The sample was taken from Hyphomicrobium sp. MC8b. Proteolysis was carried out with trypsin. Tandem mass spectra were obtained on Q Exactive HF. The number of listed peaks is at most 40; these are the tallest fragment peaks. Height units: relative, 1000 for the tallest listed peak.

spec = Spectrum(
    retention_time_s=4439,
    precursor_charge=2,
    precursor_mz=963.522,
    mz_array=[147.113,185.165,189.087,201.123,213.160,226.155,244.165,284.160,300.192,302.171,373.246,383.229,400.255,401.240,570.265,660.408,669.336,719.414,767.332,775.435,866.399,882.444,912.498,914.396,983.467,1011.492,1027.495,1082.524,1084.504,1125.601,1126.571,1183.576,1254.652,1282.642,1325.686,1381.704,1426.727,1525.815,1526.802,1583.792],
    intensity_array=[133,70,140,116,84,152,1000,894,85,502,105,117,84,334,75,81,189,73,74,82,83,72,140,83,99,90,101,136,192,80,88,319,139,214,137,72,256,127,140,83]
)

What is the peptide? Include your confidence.
1) TSIVVTAENVHDFLGVPK (prob. 99%)

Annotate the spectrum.
244.165 → y2
284.160 → b3-H2O
302.171 → b3
401.240 → b4
1426.727 → y13
226.155 → y2-H2O
912.498 → y8
189.087 → b2
1526.802 → b14
1254.652 → y11
1325.686 → y12
147.113 → y1
1525.815 → y14
383.229 → b4-H2O
201.123 → int(SI)
373.246 → a4
300.192 → int(SIV)
400.255 → y4
213.160 → int(IV)
1583.792 → b15
775.435 → y7
660.408 → y6
1125.601 → y10
185.165 → int(IV-CO)

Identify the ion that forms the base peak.
m/z 244.165: y2, the last 2 residues (PK), charge 1+.

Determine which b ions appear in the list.
b2, b3, b4, b14 and b15.

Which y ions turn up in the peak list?
y1, y2, y4, y6, y7, y8, y10, y11, y12, y13 and y14.